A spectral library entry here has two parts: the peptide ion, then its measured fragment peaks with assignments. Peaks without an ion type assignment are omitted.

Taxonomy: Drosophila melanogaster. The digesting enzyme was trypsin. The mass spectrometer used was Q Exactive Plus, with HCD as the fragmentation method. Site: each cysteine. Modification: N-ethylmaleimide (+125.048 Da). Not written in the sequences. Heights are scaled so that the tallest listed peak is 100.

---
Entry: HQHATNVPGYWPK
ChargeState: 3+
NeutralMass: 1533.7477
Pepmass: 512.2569
mz_values: [110.072, 129.103, 130.087, 136.076, 147.113, 226.155, 237.614, 244.166, 266.125, 279.133, 288.138, 318.145, 336.154, 345.160, 374.195, 385.173, 394.694, 403.184, 474.220, 504.224, 575.268, 650.328, 671.301, 689.313, 747.383, 788.380]
intensity_values: [31, 28, 7, 19, 17, 9, 6, 21, 9, 13, 11, 17, 40, 66, 44, 10, 20, 8, 5, 18, 5, 11, 6, 29, 100, 15]
label: ["imm. H", "y1-H2O", "y1-NH3", "imm. Y", "y1", "y2-H2O", "b4^2+", "y2", "b2", "b5-H2O^2+", "b5^2+", "internal PGY", "b6-H2O^2+", "b6^2+", "y6^2+", "b3-H2O", "b7^2+", "b3", "b4", "internal PGYW", "b5", "y5", "b6-H2O", "b6", "y6", "b7"]
Reliability: 99%